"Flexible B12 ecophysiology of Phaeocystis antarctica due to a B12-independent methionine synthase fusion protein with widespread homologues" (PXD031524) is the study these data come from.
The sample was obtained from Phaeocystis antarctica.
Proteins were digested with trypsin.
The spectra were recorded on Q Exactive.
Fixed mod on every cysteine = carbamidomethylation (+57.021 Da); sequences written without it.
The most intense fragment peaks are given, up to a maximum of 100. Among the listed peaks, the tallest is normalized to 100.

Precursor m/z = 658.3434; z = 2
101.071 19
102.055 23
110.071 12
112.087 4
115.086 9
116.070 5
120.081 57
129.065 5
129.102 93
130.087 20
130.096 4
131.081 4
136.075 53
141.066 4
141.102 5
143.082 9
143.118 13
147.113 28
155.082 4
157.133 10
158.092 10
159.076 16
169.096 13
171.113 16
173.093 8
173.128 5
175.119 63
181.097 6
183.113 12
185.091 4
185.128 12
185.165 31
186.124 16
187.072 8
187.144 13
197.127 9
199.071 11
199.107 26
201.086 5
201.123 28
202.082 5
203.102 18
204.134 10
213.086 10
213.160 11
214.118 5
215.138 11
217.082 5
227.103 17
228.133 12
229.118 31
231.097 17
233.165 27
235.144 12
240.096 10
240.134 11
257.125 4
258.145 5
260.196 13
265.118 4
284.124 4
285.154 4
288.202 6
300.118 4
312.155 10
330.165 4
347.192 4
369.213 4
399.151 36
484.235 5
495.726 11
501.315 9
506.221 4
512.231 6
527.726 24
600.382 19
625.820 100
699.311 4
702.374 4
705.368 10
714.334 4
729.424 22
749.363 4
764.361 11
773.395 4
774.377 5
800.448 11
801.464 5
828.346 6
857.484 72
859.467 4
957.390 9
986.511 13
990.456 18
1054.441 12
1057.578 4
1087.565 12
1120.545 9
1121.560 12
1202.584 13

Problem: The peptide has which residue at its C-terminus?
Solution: That is arginine (R).

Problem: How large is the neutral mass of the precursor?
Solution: 1314.672 Da, calculated as (m/z − 1.00728) × 2.

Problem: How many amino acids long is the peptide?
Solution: The peptide is 12 residues long.

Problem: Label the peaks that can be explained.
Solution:
175.119	y1 +R
288.202	y2 +L
501.315	y4 +NV
600.382	y5 +V
729.424	y6 +E
800.448	y7 +A
857.484	y8 +G
986.511	y9 +E
1087.565	y10 +T
1202.584	y11 +D
229.118	b2 +ID
330.165	b3 +T
158.092	y1-17
312.155	b3-18
201.123	a2
102.055	imm E
112.087	imm R-17

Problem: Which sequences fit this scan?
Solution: IDTEGAEVNVLR
Posterior probability: 99%
Close rivals: none in contention